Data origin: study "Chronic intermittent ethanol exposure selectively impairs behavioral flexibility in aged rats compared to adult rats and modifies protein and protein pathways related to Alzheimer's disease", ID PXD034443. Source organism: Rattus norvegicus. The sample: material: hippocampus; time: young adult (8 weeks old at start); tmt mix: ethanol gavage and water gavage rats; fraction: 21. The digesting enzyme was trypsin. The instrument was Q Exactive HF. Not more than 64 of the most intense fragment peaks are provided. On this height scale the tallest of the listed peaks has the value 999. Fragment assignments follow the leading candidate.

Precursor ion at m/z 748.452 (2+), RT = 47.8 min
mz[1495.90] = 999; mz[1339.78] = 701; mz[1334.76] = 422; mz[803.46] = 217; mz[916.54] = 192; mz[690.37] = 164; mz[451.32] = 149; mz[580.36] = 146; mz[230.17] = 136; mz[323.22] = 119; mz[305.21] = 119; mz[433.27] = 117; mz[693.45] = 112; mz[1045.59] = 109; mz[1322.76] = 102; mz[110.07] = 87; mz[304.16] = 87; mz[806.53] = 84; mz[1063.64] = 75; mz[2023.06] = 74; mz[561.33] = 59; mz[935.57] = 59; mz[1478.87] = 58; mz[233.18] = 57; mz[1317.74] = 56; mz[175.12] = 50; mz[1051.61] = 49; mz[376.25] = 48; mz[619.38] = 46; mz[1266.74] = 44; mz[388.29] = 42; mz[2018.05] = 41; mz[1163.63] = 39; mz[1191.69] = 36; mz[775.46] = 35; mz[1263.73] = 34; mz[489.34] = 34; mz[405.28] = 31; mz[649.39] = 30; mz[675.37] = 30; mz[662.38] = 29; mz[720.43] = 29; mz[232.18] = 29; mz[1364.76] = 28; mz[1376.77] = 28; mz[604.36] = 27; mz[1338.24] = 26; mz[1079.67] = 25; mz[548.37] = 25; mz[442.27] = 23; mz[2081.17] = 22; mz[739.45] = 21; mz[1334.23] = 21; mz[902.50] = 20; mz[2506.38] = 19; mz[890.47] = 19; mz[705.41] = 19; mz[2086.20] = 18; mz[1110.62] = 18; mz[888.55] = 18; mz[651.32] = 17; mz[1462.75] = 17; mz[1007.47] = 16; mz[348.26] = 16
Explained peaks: 305.21 -> intact tag; 405.28 -> a1; 433.27 -> b1; 451.32 -> y1; 561.33 -> b2; 580.36 -> y2; 662.38 -> a3; 690.37 -> b3; 693.45 -> y3; 739.45 -> prec-18^2+; 775.46 -> a4; 803.46 -> b4; 806.53 -> y4; 888.55 -> a5; 916.54 -> b5; 935.57 -> y5; 1045.59 -> b6; 1063.64 -> y6; 1495.90 -> prec
First choice: [+304.2071]-QQELIEK[+304.2071] (70%); alternatively [+304.2071]-QQEILEK[+304.2071] (15%); alternatively [+304.2071]-QQELLEK[+304.2071] (15%)